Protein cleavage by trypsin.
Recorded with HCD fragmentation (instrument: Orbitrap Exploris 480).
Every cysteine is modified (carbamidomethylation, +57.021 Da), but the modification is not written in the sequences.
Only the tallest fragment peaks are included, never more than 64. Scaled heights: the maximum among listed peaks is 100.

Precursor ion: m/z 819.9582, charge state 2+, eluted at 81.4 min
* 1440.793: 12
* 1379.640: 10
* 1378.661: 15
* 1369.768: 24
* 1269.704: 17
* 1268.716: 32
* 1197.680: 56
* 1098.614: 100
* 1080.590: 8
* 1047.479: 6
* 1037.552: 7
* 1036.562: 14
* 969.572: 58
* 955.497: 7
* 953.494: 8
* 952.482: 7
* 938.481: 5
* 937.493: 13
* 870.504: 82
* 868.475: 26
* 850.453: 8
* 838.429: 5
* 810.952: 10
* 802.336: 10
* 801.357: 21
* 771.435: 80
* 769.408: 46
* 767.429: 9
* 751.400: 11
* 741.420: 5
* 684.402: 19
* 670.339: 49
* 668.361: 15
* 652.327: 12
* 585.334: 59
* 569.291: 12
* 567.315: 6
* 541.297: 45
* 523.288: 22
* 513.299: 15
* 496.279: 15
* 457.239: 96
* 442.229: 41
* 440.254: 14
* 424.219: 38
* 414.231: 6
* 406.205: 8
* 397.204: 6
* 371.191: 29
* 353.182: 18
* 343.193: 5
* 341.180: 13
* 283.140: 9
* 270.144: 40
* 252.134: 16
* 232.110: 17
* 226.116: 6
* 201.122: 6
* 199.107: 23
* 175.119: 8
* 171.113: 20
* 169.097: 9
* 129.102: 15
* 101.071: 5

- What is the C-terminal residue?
  Valine, i.e. V.

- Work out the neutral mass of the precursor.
  1637.902 Da, where the mass equals 2 times (m/z − 1.00728).

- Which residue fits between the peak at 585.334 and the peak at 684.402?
  The spacing comes out at 99.068. That corresponds to valine (V), residue mass 99.068.

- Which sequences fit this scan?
  TPATAVEVVSVKPGQGV - 0.98

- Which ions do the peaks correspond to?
  457.24 [y5] | 585.33 [y6] | 684.40 [y7] | 771.44 [y8] | 870.50 [y9] | 969.57 [y10] | 1098.61 [y11] | 1197.68 [y12] | 1268.72 [y13] | 1369.77 [y14] | 1440.79 [y15] | 199.11 [b2] | 270.14 [b3] | 371.19 [b4] | 442.23 [b5] | 541.30 [b6] | 670.34 [b7] | 769.41 [b8] | 868.48 [b9] | 252.13 [b3-H2O] | 353.18 [b4-H2O] | 424.22 [b5-H2O] | 523.29 [b6-H2O] | 652.33 [b7-H2O] | 751.40 [b8-H2O] | 937.49 [b10-H2O] | 1036.56 [b11-H2O] | 171.11 [a2] | 414.23 [a5] | 513.30 [a6] | 810.95 [prec-H2O²⁺] | 169.10 [int(PA)] | 283.14 [int(PGQ)] | 341.18 [int(PATA)] | 569.29 [int(PATAVE)] | 101.07 [Imm-Q]

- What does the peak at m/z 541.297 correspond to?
  The ion b6 gives the peak at m/z 541.297; it corresponds to the first 6 residues (TPATAV), charge 1+.

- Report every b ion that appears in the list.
  b2, b3, b4, b5, b6, b7, b8 and b9.

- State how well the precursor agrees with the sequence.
  Taking 819.9567 as the calculated m/z, the error equals +1.8 ppm.

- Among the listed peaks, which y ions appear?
  y5, y6, y7, y8, y9, y10, y11, y12, y13, y14 and y15.